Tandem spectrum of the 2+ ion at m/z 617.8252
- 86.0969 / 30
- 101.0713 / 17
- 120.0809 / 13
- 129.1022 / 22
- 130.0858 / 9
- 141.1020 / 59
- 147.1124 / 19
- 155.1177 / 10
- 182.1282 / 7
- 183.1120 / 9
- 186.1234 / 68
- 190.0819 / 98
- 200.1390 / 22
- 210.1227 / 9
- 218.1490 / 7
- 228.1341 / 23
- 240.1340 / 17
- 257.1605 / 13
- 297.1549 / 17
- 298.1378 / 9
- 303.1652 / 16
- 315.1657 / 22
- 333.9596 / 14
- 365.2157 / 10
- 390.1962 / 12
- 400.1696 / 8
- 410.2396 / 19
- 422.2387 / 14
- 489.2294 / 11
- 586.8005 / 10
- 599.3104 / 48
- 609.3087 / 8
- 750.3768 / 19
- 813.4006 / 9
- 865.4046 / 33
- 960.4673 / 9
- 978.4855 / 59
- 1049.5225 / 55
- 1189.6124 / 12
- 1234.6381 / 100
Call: [Carbamidomethyl]-KAIDAEQFQK
P(correct): 45%
Next best: K[Carbamidomethyl]AIDAEQFQK, probability 40%
Measured neutral mass: 1233.636 Da
Matched peaks, taking the likeliest candidate:
- 86.0969 / 30 "immonium L/I"
- 101.0713 / 17 "immonium Q"
- 120.0809 / 13 "immonium F"
- 129.1022 / 22 "y1-H2O"
- 130.0858 / 9 "y1-NH3"
- 141.1020 / 59 "none"
- 147.1124 / 19 "y1"
- 155.1177 / 10 "none"
- 182.1282 / 7 "none"
- 183.1120 / 9 "none"
- 186.1234 / 68 "b1"
- 190.0819 / 98 "none"
- 200.1390 / 22 "none"
- 210.1227 / 9 "none"
- 218.1490 / 7 "none"
- 228.1341 / 23 "none"
- 240.1340 / 17 "b2-NH3"
- 257.1605 / 13 "b2"
- 297.1549 / 17 "none"
- 298.1378 / 9 "none"
- 303.1652 / 16 "none"
- 315.1657 / 22 "none"
- 333.9596 / 14 "none"
- 365.2157 / 10 "none"
- 390.1962 / 12 "none"
- 400.1696 / 8 "none"
- 410.2396 / 19 "none"
- 422.2387 / 14 "y3"
- 489.2294 / 11 "none"
- 586.8005 / 10 "none"
- 599.3104 / 48 "none"
- 609.3087 / 8 "prec-NH3^2+"
- 750.3768 / 19 "y6"
- 813.4006 / 9 "b7"
- 865.4046 / 33 "y7"
- 960.4673 / 9 "b8"
- 978.4855 / 59 "y8"
- 1049.5225 / 55 "y9"
- 1189.6124 / 12 "none"
- 1234.6381 / 100 "prec"

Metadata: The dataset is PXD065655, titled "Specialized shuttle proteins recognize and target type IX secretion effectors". Sampled organism(s): Flavobacterium johnsoniae. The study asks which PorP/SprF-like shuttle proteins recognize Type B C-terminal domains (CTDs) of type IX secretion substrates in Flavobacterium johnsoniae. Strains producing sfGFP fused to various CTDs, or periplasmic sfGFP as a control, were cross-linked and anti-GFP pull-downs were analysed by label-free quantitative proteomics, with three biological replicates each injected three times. Digestion enzyme: trypsin. Measurements were performed with Q Exactive Plus as the instrument. Peaks come from MaxQuant's processed lists, in which most multiply charged fragments are given as 1+.